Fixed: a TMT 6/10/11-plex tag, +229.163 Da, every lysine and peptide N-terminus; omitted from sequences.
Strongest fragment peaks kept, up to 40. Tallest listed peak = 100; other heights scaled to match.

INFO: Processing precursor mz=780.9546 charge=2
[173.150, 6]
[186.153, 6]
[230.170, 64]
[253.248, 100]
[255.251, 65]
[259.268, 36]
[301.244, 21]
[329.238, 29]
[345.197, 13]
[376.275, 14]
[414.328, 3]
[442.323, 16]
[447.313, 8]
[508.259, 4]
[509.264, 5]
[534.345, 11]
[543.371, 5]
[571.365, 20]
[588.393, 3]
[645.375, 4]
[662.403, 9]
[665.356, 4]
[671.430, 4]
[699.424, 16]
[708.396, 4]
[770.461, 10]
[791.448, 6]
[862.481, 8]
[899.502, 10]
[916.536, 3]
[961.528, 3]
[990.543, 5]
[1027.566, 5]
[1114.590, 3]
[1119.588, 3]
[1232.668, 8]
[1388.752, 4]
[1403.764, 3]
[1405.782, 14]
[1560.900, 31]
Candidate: VLEQAEQSAK, firm
Elemental formula: C62[13C]8H119N15[15N]2O22; Error: +1.4 ppm; Bond coverage: 9 of 9; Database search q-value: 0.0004
Marked peaks: 230.170 -> whole tag, 301.244 -> a1, 329.238 -> b1, 376.275 -> y1, 414.328 -> a2, 442.323 -> b2, 447.313 -> y2, 534.345 -> y3, 543.371 -> a3, 571.365 -> b3, 645.375 -> y4-NH3, 662.403 -> y4, 671.430 -> a4, 699.424 -> b4, 770.461 -> b5, 791.448 -> y5, 862.481 -> y6, 899.502 -> b6, 990.543 -> y7, 1027.566 -> b7, 1114.590 -> b8, 1119.588 -> y8, 1232.668 -> y9, 1560.900 -> precursor

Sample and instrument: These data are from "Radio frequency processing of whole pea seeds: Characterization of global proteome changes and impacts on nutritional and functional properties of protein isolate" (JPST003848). Sample source (organism): Lathyrus oleraceus subsp. oleraceus. The sample: material: seed protein isolate. Peptides were produced with trypsin as the protease. Data acquired on Q Exactive.